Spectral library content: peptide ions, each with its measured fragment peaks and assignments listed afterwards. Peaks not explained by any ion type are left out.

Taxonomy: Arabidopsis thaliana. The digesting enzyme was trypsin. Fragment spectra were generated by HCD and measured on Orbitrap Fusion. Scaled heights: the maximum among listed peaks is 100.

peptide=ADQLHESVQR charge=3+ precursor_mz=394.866
86.096 (26) [immonium L/I]
102.054 (7) [immonium E]
110.071 (59) [immonium H]
159.076 (20) [a2]
175.119 (28) [y1]
244.092 (30) [int(DQ)]
251.149 (14) [int(LH)]
267.108 (16) [int(HE)]
286.152 (17) [y2-NH3]
378.194 (76) [y6++]
402.244 (12) [y3]
434.732 (11) [y7++]
453.206 (9) [int(HESV)]
489.280 (57) [y4]
490.254 (15) [y8-NH3++]
547.279 (16) [y9-H2O++]
618.322 (100) [y5]
755.380 (66) [y6]
868.464 (23) [y7]
How sure: 99%

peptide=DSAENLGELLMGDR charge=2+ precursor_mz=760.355
175.118 (42) [y1]
185.055 (27) [b2-H2O]
256.092 (57) [b3-H2O]
347.167 (23) [y3]
478.207 (34) [y4]
500.164 (14) [b5-NH3]
591.292 (26) [y5]
704.375 (27) [y6]
833.414 (15) [y7]
890.438 (100) [y8]
1003.524 (27) [y9]
1117.564 (20) [y10]
How sure: 99%

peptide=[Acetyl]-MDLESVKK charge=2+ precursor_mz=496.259
84.081 (26) [immonium K-NH3]
86.096 (100) [immonium L/I]
104.053 (72) [immonium M]
129.102 (79) [y1-H2O]
130.086 (13) [y1-NH3]
146.063 (74) [a1]
147.113 (29) [y1]
174.058 (63) [b1]
201.123 (37) [int(DL-CO)]
228.171 (9) [int(VK)]
229.118 (15) [int(DL)]
275.208 (32) [y2]
289.085 (26) [b2]
352.220 (8) [y6++]
374.172 (7) [a3]
402.168 (10) [b3]
409.734 (13) [y7++]
461.308 (31) [y4]
572.342 (14) [y5-H2O]
590.352 (55) [y5]
703.433 (29) [y6]
818.462 (96) [y7]
How sure: 99%

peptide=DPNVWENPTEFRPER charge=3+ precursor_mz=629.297
159.091 (9) [immonium W]
175.118 (8) [y1]
185.091 (13) [a2]
195.077 (4) [b2-H2O]
212.102 (9) [int(PN)]
213.086 (12) [b2]
309.117 (3) [b3-H2O]
310.102 (4) [b3-NH3]
311.168 (4) [int(PNV)]
316.130 (4) [int(WE)]
327.129 (23) [b3]
352.696 (6) [y5++]
398.202 (11) [a4]
401.214 (6) [y3]
426.197 (11) [b4]
516.266 (13) [y8++]
564.777 (3) [y9-NH3++]
573.287 (27) [y9++]
637.809 (28) [y10++]
722.338 (6) [y11-NH3++]
730.848 (82) [y11++]
731.349 (100) [y11++ isotope]
780.383 (23) [y12++]
828.896 (5) [y13-NH3++]
837.402 (14) [y13++]
837.904 (27) [y13++ isotope]
How sure: 99%

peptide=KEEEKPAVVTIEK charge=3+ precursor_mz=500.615
102.055 (8) [immonium E]
129.102 (100) [y1-H2O]
130.086 (27) [y1-NH3]
147.112 (32) [y1]
240.134 (38) [b2-H2O]
241.117 (7) [b2-NH3]
258.144 (36) [b2]
268.165 (12) [int(PAV)]
276.155 (23) [y2]
369.178 (6) [b3-H2O]
387.187 (8) [b3]
389.239 (12) [y3]
428.760 (14) [y8++]
468.281 (5) [int(PAVVT)]
490.285 (25) [y4]
516.230 (9) [b4]
589.354 (29) [y5]
644.323 (16) [b5]
688.421 (18) [y6]
759.458 (15) [y7]
856.510 (20) [y8]
How sure: 99%

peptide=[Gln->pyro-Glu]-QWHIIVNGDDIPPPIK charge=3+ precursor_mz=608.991
110.071 (3) [immonium H]
147.112 (6) [y1]
173.056 (5) [int(GD)]
195.111 (5) [int(PP)]
211.144 (7) [int(IP)]
276.181 (26) [y5++]
288.081 (6) [int(GDD)]
308.197 (6) [int(IPP)]
357.248 (12) [y3]
435.176 (28) [b3]
454.303 (46) [y4]
514.745 (6) [b9-H2O++]
520.263 (10) [a4]
548.261 (43) [b4]
551.355 (100) [y5]
661.345 (36) [b5]
664.431 (6) [y6]
760.410 (19) [b6]
874.448 (6) [b7]
1144.513 (7) [b10-NH3]
1161.532 (24) [b10]
How sure: 99%